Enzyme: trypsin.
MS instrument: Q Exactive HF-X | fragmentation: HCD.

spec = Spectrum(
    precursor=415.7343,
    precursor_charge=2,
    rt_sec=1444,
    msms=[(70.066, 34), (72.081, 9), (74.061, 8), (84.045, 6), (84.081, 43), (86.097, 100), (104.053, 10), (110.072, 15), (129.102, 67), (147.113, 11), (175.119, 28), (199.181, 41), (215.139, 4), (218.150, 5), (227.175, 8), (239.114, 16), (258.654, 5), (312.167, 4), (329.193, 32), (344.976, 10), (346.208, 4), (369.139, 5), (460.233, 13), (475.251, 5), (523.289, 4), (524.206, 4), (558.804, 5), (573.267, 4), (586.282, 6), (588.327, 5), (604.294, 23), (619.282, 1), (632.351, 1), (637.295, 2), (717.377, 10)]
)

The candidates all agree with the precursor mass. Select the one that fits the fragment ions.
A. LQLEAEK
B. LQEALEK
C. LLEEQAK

Candidate C: LLEEQAK. Per candidate, the matched b and y ions number 2 for A, 2 for B and 7 for C.

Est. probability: 95%
Peaks accounted for: 84.045 (imm. E-H2O), 84.081 (imm. K-NH3), 86.097 (imm. L/I), 129.102 (y1-H2O), 147.113 (y1), 199.181 (a2), 218.150 (y2), 227.175 (b2), 346.208 (y3), 475.251 (y4), 586.282 (y5-H2O), 604.294 (y5), 717.377 (y6)